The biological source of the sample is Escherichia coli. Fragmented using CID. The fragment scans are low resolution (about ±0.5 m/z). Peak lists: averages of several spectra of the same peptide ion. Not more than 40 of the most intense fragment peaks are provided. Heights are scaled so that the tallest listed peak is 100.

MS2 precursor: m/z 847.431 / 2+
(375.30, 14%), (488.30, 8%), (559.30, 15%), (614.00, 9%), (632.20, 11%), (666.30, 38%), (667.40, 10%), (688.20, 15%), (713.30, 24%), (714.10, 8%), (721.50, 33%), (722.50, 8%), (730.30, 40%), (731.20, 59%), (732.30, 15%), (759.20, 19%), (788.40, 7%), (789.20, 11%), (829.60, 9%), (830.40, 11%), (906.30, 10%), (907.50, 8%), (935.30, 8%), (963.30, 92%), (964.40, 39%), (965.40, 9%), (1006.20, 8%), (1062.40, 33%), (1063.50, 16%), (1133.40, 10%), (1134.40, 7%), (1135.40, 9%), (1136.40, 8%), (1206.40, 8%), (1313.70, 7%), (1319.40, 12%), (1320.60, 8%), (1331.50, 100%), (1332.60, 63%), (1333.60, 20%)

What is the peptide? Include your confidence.
1. SFQPTAVGFAEALNNK (high)

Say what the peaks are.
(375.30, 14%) [unassigned], (488.30, 8%) [y4], (559.30, 15%) [y5], (614.00, 9%) [b6-H2O], (632.20, 11%) [b6], (666.30, 38%) [y13 2+], (667.40, 10%) [unassigned], (688.20, 15%) [y6], (713.30, 24%) [b7-H2O], (714.10, 8%) [unassigned], (721.50, 33%) [unassigned], (722.50, 8%) [unassigned], (730.30, 40%) [y14 2+], (731.20, 59%) [b7], (732.30, 15%) [b7 13C], (759.20, 19%) [y7], (788.40, 7%) [b8], (789.20, 11%) [unassigned], (829.60, 9%) [unassigned], (830.40, 11%) [unassigned], (906.30, 10%) [y8], (907.50, 8%) [unassigned], (935.30, 8%) [b9], (963.30, 92%) [y9], (964.40, 39%) [y9 13C], (965.40, 9%) [unassigned], (1006.20, 8%) [b10], (1062.40, 33%) [y10], (1063.50, 16%) [y10 13C], (1133.40, 10%) [y11], (1134.40, 7%) [y11 13C], (1135.40, 9%) [b11], (1136.40, 8%) [b11 13C], (1206.40, 8%) [b12], (1313.70, 7%) [y13-H2O], (1319.40, 12%) [b13], (1320.60, 8%) [b13 13C], (1331.50, 100%) [y13], (1332.60, 63%) [y13 13C], (1333.60, 20%) [unassigned]